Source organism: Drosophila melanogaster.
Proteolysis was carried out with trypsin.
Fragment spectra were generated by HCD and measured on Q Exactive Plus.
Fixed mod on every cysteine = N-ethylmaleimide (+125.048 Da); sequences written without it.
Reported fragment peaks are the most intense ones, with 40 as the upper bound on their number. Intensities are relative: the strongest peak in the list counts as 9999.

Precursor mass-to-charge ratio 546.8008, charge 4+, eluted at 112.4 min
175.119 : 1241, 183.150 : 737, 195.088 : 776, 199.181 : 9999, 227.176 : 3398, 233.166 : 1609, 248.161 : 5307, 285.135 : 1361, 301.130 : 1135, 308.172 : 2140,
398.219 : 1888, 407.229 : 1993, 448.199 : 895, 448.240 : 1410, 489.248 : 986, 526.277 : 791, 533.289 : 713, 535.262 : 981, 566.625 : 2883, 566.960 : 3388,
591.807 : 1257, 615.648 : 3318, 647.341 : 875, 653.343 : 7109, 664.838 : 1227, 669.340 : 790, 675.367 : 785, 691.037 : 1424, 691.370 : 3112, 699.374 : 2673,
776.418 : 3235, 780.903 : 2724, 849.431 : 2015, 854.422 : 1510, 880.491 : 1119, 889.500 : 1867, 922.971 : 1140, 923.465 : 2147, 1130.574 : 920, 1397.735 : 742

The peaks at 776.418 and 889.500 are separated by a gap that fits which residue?
A difference of 113.082 is observed; it matches leucine or isoleucine (L/I), residue mass 113.084.

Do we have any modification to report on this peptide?
None to report.

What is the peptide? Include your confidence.
1. IIIFHYHENKLTQVAETK (0.99)

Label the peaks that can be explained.
199.181 a2; 653.343 y16 3+; 248.161 y2; 227.176 b2; 566.960 y14 3+ 13C; 615.648 y15 3+; 776.418 y7; 691.370 y17 3+ 13C; 566.625 y14 3+; 780.903 y13 2+; 699.374 y12 2+; 923.465 y15 2+ 13C; 849.431 y14 2+; 398.219 int. IFH; 889.500 y8; 691.037 y17 3+; 448.240 y4; 285.135 int. FH; 922.971 y15 2+; 301.130 int. HY; 448.199 int. FHY; 675.367 y6; 1397.735 y12

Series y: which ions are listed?
y2, y4, y6, y7, y8, y12, y13, y14, y15, y16 and y17.

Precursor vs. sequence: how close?
Error +0.1 ppm vs. calculated m/z 546.8007.

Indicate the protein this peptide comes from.
DNA damage-binding protein 1 (pic, Q9XYZ5), residues 849 to 866.

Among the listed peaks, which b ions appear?
b2.